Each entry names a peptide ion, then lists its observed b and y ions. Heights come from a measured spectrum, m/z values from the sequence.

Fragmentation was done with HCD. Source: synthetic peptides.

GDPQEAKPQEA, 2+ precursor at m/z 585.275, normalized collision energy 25
398.167 2 b4
444.209 6 y4
499.251 100 y9^2
527.210 5 b5
540.751 2 b10^2
572.304 4 y5
598.247 5 b6
643.341 6 y6
772.384 7 y7
900.442 2 y8
951.453 2 b9
997.495 1 y9

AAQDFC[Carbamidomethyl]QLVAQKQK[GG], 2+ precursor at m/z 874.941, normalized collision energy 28
143.081 6 b2
261.156 25 y1
271.140 8 b3
386.167 18 b4
389.214 18 y2
517.309 47 y3
533.235 13 b5
608.827 1 y9^2
645.368 20 y4
682.361 5 y10^2
693.266 10 b6
716.405 100 y5
739.875 6 y11^2
803.904 9 y12^2
815.473 51 y6
821.325 12 b7
839.422 4 y13^2
928.557 30 y7
934.409 26 b8
1033.477 20 b9
1056.616 16 y8
1104.514 10 b10
1216.647 32 y9
1232.573 5 b11
1360.668 2 b12
1363.715 12 y10
1478.742 13 y11
1488.726 9 b13

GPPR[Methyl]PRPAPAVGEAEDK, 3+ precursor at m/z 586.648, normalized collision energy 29
147.113 23 y1
262.140 44 y2
338.206 10 b6^2
391.182 3 y3
462.219 11 y4
506.296 2 b10^2
555.830 8 b11^2
584.341 9 b12^2
648.862 42 b13^2
684.381 23 b14^2
748.902 100 b15^2
806.416 68 b16^2
915.442 4 y9
1083.532 6 y11

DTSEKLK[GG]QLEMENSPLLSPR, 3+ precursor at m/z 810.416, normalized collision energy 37
175.119 13 y1
217.082 26 b2
272.172 22 y2
341.716 9 y6^2
359.204 37 y3
433.157 7 b4
472.288 31 y4
561.251 5 b5
585.372 16 y5
674.336 22 b6
682.425 100 y6
769.457 46 y7
883.500 61 y8
916.473 16 b7
1012.542 50 y9
1044.532 8 b8
1143.583 47 y10
1272.625 27 y11
1385.709 9 y12

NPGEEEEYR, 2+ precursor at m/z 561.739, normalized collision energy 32
175.119 8 y1
212.103 15 b2
269.124 2 b3
338.182 23 y2
398.167 3 b4
467.225 15 y3
504.717 100 y8^2
527.210 1 b5
596.267 45 y4
725.310 32 y5
854.353 28 y6
911.374 63 y7
1008.427 6 y8

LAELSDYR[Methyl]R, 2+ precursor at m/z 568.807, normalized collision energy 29
175.119 41 y1
185.128 56 b2
312.167 3 y4^2
314.171 60 b3
355.683 5 y5^2
412.225 100 y6^2
427.255 11 b4
476.746 37 y7^2
508.299 64 y3
512.265 48 y8^2
623.326 5 y4
629.314 23 b6
710.358 24 y5
823.442 11 y6
952.485 10 y7
962.494 29 b8

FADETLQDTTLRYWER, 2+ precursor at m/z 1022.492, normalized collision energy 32
175.119 36 y1
219.113 5 b2
304.162 4 y2
334.140 13 b3
463.182 5 b4
490.241 6 y3
562.796 72 y8^2
564.230 7 b5
620.309 7 y9^2
653.304 14 y4
677.314 5 b6
684.339 4 y10^2
740.881 8 y11^2
791.405 31 y12^2
805.373 2 b7
809.405 2 y5
855.926 100 y13^2
913.439 13 y14^2
920.400 7 b8
922.489 3 y6
948.958 4 y15^2
1124.585 16 y8
1239.612 2 y9
1367.670 2 y10
1391.680 5 b12
1554.743 2 b13
1740.823 2 b14
1869.865 12 b15